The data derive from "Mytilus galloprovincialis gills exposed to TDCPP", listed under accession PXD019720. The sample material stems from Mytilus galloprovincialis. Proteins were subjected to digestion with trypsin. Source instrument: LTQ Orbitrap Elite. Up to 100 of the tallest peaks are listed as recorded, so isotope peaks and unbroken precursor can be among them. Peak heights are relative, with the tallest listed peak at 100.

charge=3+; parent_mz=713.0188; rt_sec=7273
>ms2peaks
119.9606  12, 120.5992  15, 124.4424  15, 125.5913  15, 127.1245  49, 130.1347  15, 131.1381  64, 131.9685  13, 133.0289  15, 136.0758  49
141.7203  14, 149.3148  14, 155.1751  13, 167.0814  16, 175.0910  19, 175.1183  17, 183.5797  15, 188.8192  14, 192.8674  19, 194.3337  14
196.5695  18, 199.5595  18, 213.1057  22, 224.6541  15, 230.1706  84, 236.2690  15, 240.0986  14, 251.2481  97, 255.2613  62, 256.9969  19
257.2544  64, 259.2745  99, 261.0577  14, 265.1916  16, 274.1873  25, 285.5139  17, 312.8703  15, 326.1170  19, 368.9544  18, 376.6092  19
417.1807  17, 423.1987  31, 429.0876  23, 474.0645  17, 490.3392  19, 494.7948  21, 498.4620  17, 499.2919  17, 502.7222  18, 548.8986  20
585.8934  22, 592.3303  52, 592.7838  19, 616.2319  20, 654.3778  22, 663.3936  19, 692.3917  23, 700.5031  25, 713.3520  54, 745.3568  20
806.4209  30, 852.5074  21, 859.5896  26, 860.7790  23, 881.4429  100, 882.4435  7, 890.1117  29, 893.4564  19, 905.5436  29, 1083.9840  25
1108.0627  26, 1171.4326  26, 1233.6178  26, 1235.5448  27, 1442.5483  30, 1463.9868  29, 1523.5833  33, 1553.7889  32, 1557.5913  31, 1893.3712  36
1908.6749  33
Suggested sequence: (tmt)-GFTGVDSAYEPPSNPDVR
Confidence in the match: fairly confident
Modifications: a TMT 6/10/11-plex tag on the N-terminus
Elemental formula: C91[13C]4H142N23[15N]O32
Theoretical neutral mass: 2136.0327 Da
Precursor mass error: +0.9 ppm
Matched intensity: 23%
Cleavages seen: 6 of 17
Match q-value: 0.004
Measured neutral mass: 2136.035 Da
Matched peaks:
- reporter ion, 127.1245
- reporter ion, 130.1347
- reporter ion, 131.1381
- Y immonium, 136.0758
- y(1), 175.1183
- cleaved tag, 230.1706
- y(2), 274.1873
- b(4), 592.3303
- b(6), 806.4209
- y(8), 881.4429
- y(8) M+1, 882.4435
- b(7), 893.4564